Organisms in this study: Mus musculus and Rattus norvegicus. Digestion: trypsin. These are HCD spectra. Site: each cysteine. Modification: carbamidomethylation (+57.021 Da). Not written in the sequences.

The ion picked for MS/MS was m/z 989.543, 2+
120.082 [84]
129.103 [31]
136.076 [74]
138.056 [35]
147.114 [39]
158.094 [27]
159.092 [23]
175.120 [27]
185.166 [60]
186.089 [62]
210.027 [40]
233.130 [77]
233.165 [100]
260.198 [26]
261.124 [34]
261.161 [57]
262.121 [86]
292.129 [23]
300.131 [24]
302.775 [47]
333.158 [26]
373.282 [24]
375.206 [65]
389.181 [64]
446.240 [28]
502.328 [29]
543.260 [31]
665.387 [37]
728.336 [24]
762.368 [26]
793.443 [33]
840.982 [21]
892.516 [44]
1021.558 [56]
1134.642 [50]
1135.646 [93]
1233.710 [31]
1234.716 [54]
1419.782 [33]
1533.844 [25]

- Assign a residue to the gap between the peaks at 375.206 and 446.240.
  It works out to 71.034, which fits alanine (A) (residue mass 71.037).

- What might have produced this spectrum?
  IFNANGQVIEVQYEILK (confidence 0.99)

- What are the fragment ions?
  120.082 [imm(F)]; 129.103 [y1-H2O]; 136.076 [imm(Y)]; 147.114 [y1]; 158.094 [int. NA-CO]; 186.089 [int. NA]; 233.165 [a2]; 260.198 [y2]; 261.161 [b2]; 262.121 [int. FN]; 292.129 [int. QY]; 300.131 [int. NAN]; 333.158 [int. FNA]; 373.282 [y3]; 375.206 [b3]; 446.240 [b4]; 502.328 [y4]; 543.260 [b5-NH3]; 665.387 [y5]; 728.336 [b7-NH3]; 793.443 [y6]; 892.516 [y7]; 1021.558 [y8]; 1134.642 [y9]; 1233.710 [y10]

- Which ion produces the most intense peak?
  m/z 233.165, ion a2, the first 2 residues (IF), charge 1+, minus CO.

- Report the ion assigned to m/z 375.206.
  The ion observed at m/z 375.206 is b3. It represents the first 3 residues (IFN), charge 1+.

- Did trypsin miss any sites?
  Count: 0.